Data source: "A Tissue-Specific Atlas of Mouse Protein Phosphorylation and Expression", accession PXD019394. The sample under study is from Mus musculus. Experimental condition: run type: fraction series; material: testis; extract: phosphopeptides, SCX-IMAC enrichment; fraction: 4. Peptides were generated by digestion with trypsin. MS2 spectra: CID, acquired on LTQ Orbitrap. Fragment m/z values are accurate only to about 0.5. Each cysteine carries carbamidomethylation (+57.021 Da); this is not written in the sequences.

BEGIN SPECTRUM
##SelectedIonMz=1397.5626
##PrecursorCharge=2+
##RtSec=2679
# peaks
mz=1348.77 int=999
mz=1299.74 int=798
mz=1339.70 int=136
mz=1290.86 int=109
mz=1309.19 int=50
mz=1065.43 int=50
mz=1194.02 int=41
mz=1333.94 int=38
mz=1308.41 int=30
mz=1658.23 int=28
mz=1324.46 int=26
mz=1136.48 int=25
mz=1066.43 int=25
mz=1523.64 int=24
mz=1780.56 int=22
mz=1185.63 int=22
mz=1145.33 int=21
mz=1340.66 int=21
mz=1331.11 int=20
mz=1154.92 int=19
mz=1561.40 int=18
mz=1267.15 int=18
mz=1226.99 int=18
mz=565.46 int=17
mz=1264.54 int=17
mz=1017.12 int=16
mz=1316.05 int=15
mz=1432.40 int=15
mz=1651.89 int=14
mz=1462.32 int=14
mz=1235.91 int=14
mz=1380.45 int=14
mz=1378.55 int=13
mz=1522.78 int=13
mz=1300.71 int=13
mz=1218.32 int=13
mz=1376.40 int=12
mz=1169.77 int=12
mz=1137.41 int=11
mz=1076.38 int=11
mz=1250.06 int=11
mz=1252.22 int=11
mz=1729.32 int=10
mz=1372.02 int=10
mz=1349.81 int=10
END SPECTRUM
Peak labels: 1348.77: precursor-H3PO4^2 | 1065.43: y10 | 1194.02: b22-H3PO4^2 | 1333.94: y22^2 | 1658.23: b13 | 1136.48: y11 | 1780.56: y16 | 1432.40: b12-H3PO4 | 1137.41: y11 iso1
Peptide call: GAYCDLS[Phospho]S[Phospho]EEEEKAGNESLGVVYK
Reliability: 65%
Close rivals: GAY[Phospho]CDLS[Phospho]SEEEEKAGNESLGVVYK (prob. 10%); GAY[Phospho]CDLSS[Phospho]EEEEKAGNESLGVVYK (prob. 10%)
The peaks do not settle the modification site.
Observed mass: 2793.111 Da